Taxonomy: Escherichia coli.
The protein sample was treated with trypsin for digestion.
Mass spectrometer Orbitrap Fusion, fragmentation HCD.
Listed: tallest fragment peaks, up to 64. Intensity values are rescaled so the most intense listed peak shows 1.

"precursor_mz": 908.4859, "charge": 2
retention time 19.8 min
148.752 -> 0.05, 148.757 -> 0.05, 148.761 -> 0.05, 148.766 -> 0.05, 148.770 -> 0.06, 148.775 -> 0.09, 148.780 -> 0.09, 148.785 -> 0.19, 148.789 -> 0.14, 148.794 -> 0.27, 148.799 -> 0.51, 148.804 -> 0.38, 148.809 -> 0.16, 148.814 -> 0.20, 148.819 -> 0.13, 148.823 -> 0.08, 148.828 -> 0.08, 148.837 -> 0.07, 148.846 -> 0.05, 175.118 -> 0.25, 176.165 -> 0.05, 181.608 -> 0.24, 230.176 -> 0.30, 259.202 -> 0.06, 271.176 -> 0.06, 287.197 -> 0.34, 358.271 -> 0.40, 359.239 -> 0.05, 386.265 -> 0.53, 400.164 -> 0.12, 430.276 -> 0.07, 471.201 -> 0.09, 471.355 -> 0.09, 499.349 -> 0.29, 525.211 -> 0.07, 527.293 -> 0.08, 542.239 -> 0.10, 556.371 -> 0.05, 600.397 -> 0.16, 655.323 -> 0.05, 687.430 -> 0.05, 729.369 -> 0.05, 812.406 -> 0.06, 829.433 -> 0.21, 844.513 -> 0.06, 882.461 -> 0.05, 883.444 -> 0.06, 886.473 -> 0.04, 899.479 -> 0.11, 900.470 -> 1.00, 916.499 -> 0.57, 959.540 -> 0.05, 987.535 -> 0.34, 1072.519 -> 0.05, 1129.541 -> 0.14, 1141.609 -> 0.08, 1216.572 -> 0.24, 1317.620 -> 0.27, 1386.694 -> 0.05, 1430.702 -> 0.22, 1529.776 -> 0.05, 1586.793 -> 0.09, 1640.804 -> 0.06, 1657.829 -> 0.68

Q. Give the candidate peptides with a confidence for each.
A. [+229.1629]-GVLTSGGDAPGMNAAIR (confidence 0.99)

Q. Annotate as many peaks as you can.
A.
175.118,y1
271.176,y2-NH3
287.197,b1
358.271,a2
359.239,y3
386.265,b2
400.164,int(PGMN)
430.276,y4
471.201,int(PGMNA)
471.355,a3
499.349,b3
527.293,y5-NH3
542.239,int(PGMNAA)
600.397,b4
687.430,b5
812.406,y8-NH3
829.433,y8
883.444,y9-NH3
899.479,prec-H2O++
900.470,y9
916.499,b8
959.540,a9
987.535,b9
1072.519,y11
1129.541,y12
1141.609,b11
1216.572,y13
1317.620,y14
1386.694,b13
1430.702,y15
1529.776,y16

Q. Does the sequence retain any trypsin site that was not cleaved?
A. Zero missed sites.

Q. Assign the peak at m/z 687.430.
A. m/z 687.430 is assigned as b5, that is, the first 5 residues (GVLTS), charge 1+.